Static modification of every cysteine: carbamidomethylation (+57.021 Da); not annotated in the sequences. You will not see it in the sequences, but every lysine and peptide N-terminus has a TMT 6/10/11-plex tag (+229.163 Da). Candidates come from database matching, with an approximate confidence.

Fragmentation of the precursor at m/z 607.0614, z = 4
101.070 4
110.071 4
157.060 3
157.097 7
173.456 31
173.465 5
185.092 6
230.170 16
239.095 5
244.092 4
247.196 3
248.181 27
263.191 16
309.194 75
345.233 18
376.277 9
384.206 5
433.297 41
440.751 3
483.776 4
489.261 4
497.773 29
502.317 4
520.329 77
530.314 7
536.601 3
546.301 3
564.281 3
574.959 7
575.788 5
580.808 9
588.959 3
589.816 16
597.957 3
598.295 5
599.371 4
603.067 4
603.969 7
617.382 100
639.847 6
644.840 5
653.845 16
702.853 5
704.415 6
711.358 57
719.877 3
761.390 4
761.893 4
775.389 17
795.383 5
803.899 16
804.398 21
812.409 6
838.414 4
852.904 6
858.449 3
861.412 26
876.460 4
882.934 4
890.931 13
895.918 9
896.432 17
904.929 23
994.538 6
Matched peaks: 376.277 = y1 +K, 433.297 = y2 +G, 520.329 = y3 +S, 617.382 = y4 +P, 309.194 = y4(2+), 704.415 = y5 +S, 876.460 = y7 +GN[Deamidated], 440.751 = b6(2+), 994.538 = b7 +N, 497.773 = b7(2+), 546.301 = b8(2+) +P, 589.816 = b9(2+) +S, 653.845 = b10(2+) +Q, 711.358 = b11(2+) +D, 775.389 = b12(2+) +Q, 803.899 = b13(2+) +G, 861.412 = b14(2+) +N[Deamidated], 904.929 = b15(2+) +S, 502.317 = y3-H2O, 599.371 = y4-H2O, 858.449 = y7-H2O, 489.261 = b7-NH3(2+), 580.808 = b9-H2O(2+), 644.840 = b10-H2O(2+), 795.383 = b13-NH3(2+), 852.904 = b14-NH3(2+), 895.918 = b15-H2O(2+), 157.097 = int. PS-CO, 185.092 = int. PS, 244.092 = int. QD, 101.070 = imm. Q, 110.071 = imm. H, 230.170 = whole tag, 804.398 = b13(2+) 13C
Ranked matches: {"AHRGTQNPSQDQGN[Deamidated]SPSGK": "firm"}
Mods: deamidation on N14
Calculated mass: 2424.2148 Da
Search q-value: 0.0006
Source protein: Semenogelin-1 (SEMG1, P04279)
Protein's organism: Homo sapiens
Order not shown by the fragments: A1-Q6

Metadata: The sample comes from Homo sapiens. Experimental condition: material: sperm from semen; clinical group: normal. Proteins were proteolysed with trypsin. Mass spectrometer: Orbitrap Fusion. Fragmentation method: HCD.